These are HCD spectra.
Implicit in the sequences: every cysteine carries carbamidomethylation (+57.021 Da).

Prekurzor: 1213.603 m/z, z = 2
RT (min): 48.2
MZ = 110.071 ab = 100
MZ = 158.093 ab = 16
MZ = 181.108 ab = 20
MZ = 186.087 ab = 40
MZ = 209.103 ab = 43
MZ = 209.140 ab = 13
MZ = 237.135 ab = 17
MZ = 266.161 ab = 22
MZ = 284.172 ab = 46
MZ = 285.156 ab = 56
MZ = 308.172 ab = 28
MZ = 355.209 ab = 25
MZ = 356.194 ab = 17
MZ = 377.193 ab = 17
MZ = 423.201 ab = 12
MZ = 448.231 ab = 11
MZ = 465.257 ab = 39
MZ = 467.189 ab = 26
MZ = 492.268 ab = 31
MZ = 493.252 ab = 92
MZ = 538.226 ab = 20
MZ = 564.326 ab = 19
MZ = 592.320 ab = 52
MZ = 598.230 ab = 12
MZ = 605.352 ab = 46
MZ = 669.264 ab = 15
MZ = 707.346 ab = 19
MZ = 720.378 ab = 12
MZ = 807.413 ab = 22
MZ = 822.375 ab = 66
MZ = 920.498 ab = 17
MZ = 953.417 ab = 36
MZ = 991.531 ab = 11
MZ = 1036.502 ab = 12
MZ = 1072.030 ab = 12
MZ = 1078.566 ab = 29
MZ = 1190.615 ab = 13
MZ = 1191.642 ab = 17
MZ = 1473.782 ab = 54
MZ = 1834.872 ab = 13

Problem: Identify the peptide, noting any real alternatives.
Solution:
#1 NAVAHVDDMPNALSALSDLHAHK, probability 99%

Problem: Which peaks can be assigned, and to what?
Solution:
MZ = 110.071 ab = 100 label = Imm-H
MZ = 158.093 ab = 16 label = a2
MZ = 181.108 ab = 20 label = int(AH-CO)
MZ = 186.087 ab = 40 label = b2
MZ = 209.103 ab = 43 label = int(AH)
MZ = 209.140 ab = 13 label = int(HV-CO)
MZ = 237.135 ab = 17 label = int(HV)
MZ = 266.161 ab = 22 label = y2-H2O
MZ = 284.172 ab = 46 label = y2
MZ = 285.156 ab = 56 label = b3
MZ = 308.172 ab = 28 label = int(VAH)
MZ = 355.209 ab = 25 label = y3
MZ = 356.194 ab = 17 label = b4
MZ = 377.193 ab = 17 label = unknown
MZ = 423.201 ab = 12 label = int(AHVD)
MZ = 448.231 ab = 11 label = unknown
MZ = 465.257 ab = 39 label = a5
MZ = 467.189 ab = 26 label = int(HVDD)
MZ = 492.268 ab = 31 label = y4
MZ = 493.252 ab = 92 label = b5
MZ = 538.226 ab = 20 label = unknown
MZ = 564.326 ab = 19 label = a6
MZ = 592.320 ab = 52 label = b6
MZ = 598.230 ab = 12 label = unknown
MZ = 605.352 ab = 46 label = y5
MZ = 669.264 ab = 15 label = unknown
MZ = 707.346 ab = 19 label = b7
MZ = 720.378 ab = 12 label = y6
MZ = 807.413 ab = 22 label = y7
MZ = 822.375 ab = 66 label = b8
MZ = 920.498 ab = 17 label = y8
MZ = 953.417 ab = 36 label = b9
MZ = 991.531 ab = 11 label = y9
MZ = 1036.502 ab = 12 label = b20++
MZ = 1072.030 ab = 12 label = unknown
MZ = 1078.566 ab = 29 label = y10
MZ = 1190.615 ab = 13 label = unknown
MZ = 1191.642 ab = 17 label = y11
MZ = 1473.782 ab = 54 label = y14
MZ = 1834.872 ab = 13 label = y17

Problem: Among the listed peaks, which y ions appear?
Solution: y2, y3, y4, y5, y6, y7, y8, y9, y10, y11, y14 and y17.

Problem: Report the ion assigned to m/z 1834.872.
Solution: m/z 1834.872 is identified as y17, representing the last 17 residues (DDMPNALSALSDLHAHK), charge 1+.

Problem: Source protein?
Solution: Hemoglobin subunit alpha (HBA1, P69905), residues 69 to 91.